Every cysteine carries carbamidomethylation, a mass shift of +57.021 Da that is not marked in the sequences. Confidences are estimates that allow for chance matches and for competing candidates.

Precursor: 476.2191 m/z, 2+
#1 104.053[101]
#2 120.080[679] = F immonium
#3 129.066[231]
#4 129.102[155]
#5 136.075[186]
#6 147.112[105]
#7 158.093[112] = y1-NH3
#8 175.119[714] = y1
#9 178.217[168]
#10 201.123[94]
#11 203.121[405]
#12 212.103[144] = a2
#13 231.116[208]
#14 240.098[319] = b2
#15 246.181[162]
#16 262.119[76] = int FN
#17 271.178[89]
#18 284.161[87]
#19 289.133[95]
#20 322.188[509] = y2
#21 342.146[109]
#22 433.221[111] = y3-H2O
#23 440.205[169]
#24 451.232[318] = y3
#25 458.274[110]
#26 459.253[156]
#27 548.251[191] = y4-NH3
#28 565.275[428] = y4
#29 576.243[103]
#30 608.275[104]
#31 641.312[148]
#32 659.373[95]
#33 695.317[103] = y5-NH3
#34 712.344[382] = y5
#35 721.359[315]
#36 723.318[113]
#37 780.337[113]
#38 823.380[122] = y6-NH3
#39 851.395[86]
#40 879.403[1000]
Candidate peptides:
1) [Glu->pyro-Glu]-EQFNEFR: more likely than not
Precursor neutral mass: 950.424 Da

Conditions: Sample species: Homo sapiens. Label-free quantitative proteomics of organelle (mitochondria)-enriched fractions of retinal pigment epithelium from human donor eyes, comparing donors without AMD (Minnesota Grading System stage 1) with donors with early AMD (stage 2). The aim is to find dysregulation of the RPE mitochondrial proteome during the transition from healthy aging to early AMD. Protease: trypsin. Measured on Orbitrap Fusion Lumos.